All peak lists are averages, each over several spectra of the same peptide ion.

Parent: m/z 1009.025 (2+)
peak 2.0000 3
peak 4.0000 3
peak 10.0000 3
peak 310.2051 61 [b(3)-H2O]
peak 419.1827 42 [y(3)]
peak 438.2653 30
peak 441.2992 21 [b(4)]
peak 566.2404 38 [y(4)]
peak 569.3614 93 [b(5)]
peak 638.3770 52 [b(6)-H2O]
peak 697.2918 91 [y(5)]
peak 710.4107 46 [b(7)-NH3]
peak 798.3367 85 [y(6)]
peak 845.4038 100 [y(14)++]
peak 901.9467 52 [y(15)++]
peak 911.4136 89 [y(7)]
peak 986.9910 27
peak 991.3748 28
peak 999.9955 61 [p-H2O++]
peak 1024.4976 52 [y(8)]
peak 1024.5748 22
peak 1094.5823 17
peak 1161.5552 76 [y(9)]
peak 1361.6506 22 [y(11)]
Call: ITIIQSAEHILTMFDER (confidence 0.99)
PTMs: none
Theoretical neutral mass: 2016.0350 Da
Stretches of unproven order: I1-T2, A7-E8, D15-R17

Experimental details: The sample derives from Zea mays. The peptide ions were fragmented by CID.